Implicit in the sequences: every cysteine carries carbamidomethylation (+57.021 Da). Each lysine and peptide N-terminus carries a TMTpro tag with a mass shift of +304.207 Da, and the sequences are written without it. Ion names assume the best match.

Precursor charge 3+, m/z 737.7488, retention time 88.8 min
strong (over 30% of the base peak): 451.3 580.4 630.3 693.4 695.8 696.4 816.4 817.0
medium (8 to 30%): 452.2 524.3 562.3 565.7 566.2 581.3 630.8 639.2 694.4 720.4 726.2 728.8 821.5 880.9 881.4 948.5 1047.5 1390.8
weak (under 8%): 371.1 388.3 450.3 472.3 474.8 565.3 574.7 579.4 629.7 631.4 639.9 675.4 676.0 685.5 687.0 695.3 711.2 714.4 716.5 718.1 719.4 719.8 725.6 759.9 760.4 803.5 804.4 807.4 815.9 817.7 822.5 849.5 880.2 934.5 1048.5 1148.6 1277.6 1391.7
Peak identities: {"y1": 451.3, "y2": 580.4, "y3": 693.4, "y4": 821.5, "y5": 934.5, "b4": 720.4, "b5": 849.5, "b6": 948.5, "b7": 1047.5, "b7²⁺": 524.3, "b8": 1148.6, "b9": 1277.6, "b9²⁺": 639.2, "b10": 1390.8, "b10²⁺": 695.8, "b11²⁺": 759.9, "b12²⁺": 816.4, "y2-H2O": 562.3, "y3-H2O": 675.4, "y4-H2O": 803.5, "b8-H2O²⁺": 565.7, "b9-H2O²⁺": 630.3, "b10-H2O²⁺": 687.0, "b12-H2O²⁺": 807.4, "b13²⁺ or y13-H2O²⁺": 880.9, "y1 M+1": 452.2, "y2 M+1": 581.3, "y3 M+1": 694.4, "y4 M+1": 822.5, "b7 M+1": 1048.5, "b10 M+1": 1391.7}
Match: QSEAEVVTEIQLEK
Conf.: almost certain, 99%
Alternatives: none
Formula: C84[13C]14H165N19[15N]4O33 | Monoisotopic mass: 2210.2291 Da | Matched intensity: 70% | Backbone bonds with an ion: 10 of 13 | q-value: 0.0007 | Source protein: Mediator of DNA damage checkpoint protein 1 (MDC1, Q14676) | Position in protein: 247-260 | Protein's organism: Homo sapiens

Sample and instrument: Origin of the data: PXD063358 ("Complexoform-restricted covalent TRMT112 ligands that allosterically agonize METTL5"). Sample organism: Homo sapiens. Ramos cells treated with competitors (50 µM, 3 h) then alkyne probes (10 µM, 1 h); lysate click-conjugated to biotin-azide, streptavidin-enriched, on-bead trypsin digest, TMT labelled, fractionated; C18 nanoLC, Orbitrap MS3-based TMT quantification. Recorded for this sample: strain: Ramos; material: cells; extract: streptavidin enrichment of probe-labelled proteins (protein-directed ABPP); method: TMT multiplex, MS3, Orbitrap; multiplexed conditions: DMSO or competitors FWG-1A, FWG-1B, FWG-2A, FWG-2B (50 µM, 3 h) followed by alkyne probes FWG-3A, FWG-3B, FWG-4A, FWG-4B (10 µM, 1 h); fraction: 05. The sample was digested using trypsin. The technique used to fragment the peptides was CID. Fragment masses are of low resolution, good to about 0.5 m/z.